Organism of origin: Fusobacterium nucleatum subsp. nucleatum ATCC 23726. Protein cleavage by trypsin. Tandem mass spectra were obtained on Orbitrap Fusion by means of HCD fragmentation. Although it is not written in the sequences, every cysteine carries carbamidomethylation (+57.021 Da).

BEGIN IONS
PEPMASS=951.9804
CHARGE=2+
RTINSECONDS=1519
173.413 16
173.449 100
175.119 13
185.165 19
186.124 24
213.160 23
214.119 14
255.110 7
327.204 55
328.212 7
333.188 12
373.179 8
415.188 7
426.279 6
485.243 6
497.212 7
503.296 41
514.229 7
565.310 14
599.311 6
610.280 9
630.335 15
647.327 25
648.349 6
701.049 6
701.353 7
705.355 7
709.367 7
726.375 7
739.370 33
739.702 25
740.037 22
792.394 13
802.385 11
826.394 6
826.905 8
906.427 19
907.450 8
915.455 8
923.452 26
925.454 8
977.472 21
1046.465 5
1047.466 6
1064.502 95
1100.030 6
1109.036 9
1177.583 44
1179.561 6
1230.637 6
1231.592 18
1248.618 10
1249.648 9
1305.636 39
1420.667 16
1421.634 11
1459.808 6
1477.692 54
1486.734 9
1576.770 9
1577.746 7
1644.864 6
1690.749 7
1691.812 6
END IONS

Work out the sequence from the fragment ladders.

The 2+ precursor ion, m/z 951.9804, has neutral mass 1901.946 Da.

In the y series, reading runs from the C-terminus and begins at water plus a proton (19.018):
y1 175.119: +156.101 = R
y3 333.188: +158.069 = a mass that would fit A + S, or G + T
y5 503.296: +170.108 = a mass that would fit A + V, or G + L/I
y7 705.355: +202.059 = a mass that would fit A + M, or D + S
y8 792.394: +87.039 = S
y9 906.427: +114.033 = N
y10 977.472: +71.045 = A
y11 1064.502: +87.030 = S
y12 1177.583: +113.081 = L/I
y13 1248.618: +71.035 = A
y14 1305.636: +57.018 = G
y15 1420.667: +115.031 = D
y16 1477.692: +57.025 = G
y17 1576.770: +99.078 = V
Last y ion to whole peptide (MH+): 326.18 = an unread stretch

From the N-terminus, the b series, with one proton (1.007) as its origin:
b2 213.160: +212.153 = a mass that would fit L/I + V
b3 327.204: +114.044 = N
b4 426.279: +99.075 = V
b ion 726.375: +300.096 = an unread stretch

The steps fix <gap 212.153>NVGDGALSANS<gap 202.059><gap 170.108><gap 158.069>R, where a mass stands for residues that they leave open. L is written for L/I.

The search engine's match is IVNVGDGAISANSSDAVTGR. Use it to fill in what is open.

212.153 = IV (calculated 212.152)
202.059 = SD (calculated 202.059)
170.108 = AV (calculated 170.106)
158.069 = TG (calculated 158.069)
The whole peptide comes to 1901.944 Da, against 1901.946 measured.

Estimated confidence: 0.99
Marked peaks: y(1) 175.119 | a(2) 185.165 | VN-CO internal 186.124 | b(2) 213.160 | VN internal 214.119 | b(3) 327.204 | y(3) 333.188 | b(4) 426.279 | y(5) 503.296 | y(7) 705.355 | b(8) 726.375 | y(8) 792.394 | y(9) 906.427 | y(10) 977.472 | y(11)-NH3 1047.466 | y(11) 1064.502 | y(12) 1177.583 | y(13)-NH3 1231.592 | y(13) 1248.618 | y(14) 1305.636 | y(15) 1420.667 | y(16) 1477.692 | y(17) 1576.770